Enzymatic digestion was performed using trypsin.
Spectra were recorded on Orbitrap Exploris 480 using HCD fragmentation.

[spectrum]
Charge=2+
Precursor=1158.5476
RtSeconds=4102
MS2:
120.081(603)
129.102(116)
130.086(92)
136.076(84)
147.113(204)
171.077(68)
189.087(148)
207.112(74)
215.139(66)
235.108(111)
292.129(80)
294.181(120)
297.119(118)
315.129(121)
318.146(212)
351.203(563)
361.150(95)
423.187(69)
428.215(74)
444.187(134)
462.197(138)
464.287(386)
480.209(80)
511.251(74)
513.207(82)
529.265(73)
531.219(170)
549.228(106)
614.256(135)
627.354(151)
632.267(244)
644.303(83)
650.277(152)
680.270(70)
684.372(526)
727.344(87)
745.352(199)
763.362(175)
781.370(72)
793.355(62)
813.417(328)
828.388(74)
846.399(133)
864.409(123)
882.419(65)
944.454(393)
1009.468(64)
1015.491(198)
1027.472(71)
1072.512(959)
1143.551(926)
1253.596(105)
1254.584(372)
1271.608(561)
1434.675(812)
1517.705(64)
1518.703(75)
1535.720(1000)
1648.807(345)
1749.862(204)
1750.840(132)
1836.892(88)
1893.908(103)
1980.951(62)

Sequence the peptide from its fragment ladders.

Since the precursor at m/z 1158.5476 has charge 2+, its neutral mass is 2315.081 Da.

The y series goes from the C-terminus, and its starting value is water plus a proton (19.018):
y1 147.113: +128.095 = K
y2 294.181: +147.068 = F
y3 351.203: +57.022 = G
y4 464.287: +113.084 = L/I
y5 627.354: +163.067 = Y
y6 684.372: +57.018 = G
y7 813.417: +129.045 = E
y8 944.454: +131.037 = M
y9 1015.491: +71.037 = A
y10 1072.512: +57.021 = G
y11 1143.551: +71.039 = A
y12 1271.608: +128.057 = Q
y13 1434.675: +163.067 = Y
y14 1535.720: +101.045 = T
y15 1648.807: +113.087 = L/I
y16 1749.862: +101.055 = T
y17 1836.892: +87.030 = S
y18 1893.908: +57.016 = G
y19 1980.951: +87.043 = S
The whole peptide (MH+) lies 335.14 above the last y ion, matching an unassigned stretch

b-ion series, N-terminus onward, starting at 1.007 (a proton):
b2 189.087: +188.080 = possibly G + M, or S + T (order not shown)
b4 423.187: +234.100 = possibly A + Y, or F + S, or H + P (order not shown)
b5 480.209: +57.022 = G
b? 781.370: +301.161 = an unassigned stretch
b? 882.419: +101.049 = T

Across the two ladders, b 189.087 to the complement of y 1980.951: 147.06 = F

Putting the steps together: [gap 188.080]FSGSTLTYQAGAMEGYLGFK. This is not a full sequence. Leu and Ile weigh the same, so both are written L.

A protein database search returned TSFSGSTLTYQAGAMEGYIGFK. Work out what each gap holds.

- TS: calculated 188.080, observed 188.080
Calculated mass 2315.078 Da; observed 2315.081 Da.

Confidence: firm, 99%
Fragment annotation:
  120.081 imm F
  129.102 y1-H2O
  130.086 y1-NH3
  136.076 imm Y
  147.113 y1
  171.077 b2-H2O
  189.087 b2
  207.112 internal SF-CO
  215.139 internal TL
  235.108 internal SF
  292.129 internal YQ
  294.181 y2
  318.146 b3-H2O
  351.203 y3
  423.187 b4
  462.197 b5-H2O
  464.287 y4
  480.209 b5
  549.228 b6-H2O
  627.354 y5
  650.277 b7-H2O
  684.372 y6
  763.362 b8-H2O
  781.370 b8
  813.417 y7
  864.409 b9-H2O
  882.419 b9
  944.454 y8
  1015.491 y9
  1027.472 b10-H2O
  1072.512 y10
  1143.551 y11
  1253.596 y12-H2O
  1254.584 y12-NH3
  1271.608 y12
  1434.675 y13
  1517.705 y14-H2O
  1518.703 y14-NH3
  1535.720 y14
  1648.807 y15
  1749.862 y16
  1836.892 y17
  1893.908 y18
  1980.951 y19